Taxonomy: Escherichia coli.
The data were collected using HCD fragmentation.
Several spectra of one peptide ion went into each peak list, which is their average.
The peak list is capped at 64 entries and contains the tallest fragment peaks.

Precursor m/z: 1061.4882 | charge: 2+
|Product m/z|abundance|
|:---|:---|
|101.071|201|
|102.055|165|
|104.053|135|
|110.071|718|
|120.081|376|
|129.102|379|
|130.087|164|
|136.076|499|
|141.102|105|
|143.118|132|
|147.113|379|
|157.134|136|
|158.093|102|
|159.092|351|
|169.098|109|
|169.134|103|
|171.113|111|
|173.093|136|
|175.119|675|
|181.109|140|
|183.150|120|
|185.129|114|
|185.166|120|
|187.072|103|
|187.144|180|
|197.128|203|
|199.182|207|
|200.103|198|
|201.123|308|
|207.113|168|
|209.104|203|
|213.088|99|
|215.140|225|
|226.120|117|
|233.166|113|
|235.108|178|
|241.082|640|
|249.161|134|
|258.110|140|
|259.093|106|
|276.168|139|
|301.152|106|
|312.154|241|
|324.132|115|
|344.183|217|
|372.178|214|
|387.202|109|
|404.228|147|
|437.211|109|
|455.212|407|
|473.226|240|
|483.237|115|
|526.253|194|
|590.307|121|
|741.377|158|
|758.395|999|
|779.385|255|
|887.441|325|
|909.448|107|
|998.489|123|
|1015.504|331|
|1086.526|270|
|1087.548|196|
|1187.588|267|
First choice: MVNNM(+15.99)TDLTAQEPAWQTR, probability 80%; else M(+15.99)VNNMTDLTAQEPAWQTR, probability 20%
Localization is not certain.
Fragment assignments for the first candidate: 758.395 y_6 | 175.119 y_1 | 159.092 imm(W) | 1015.504 y_8 | 887.441 y_7 | 1086.526 y_9 | 1187.588 y_10 | 101.071 imm(Q) | 102.055 imm(E) | 741.377 y_6-NH3 | 404.228 y_3 | 276.168 y_2 | 104.053 imm(M) | 998.489 y_8-NH3 | 590.307 y_4 | 483.237 internal-PAWQ | 387.202 y_3-NH3 | 301.152 internal-TAQ | 158.093 y_1-NH3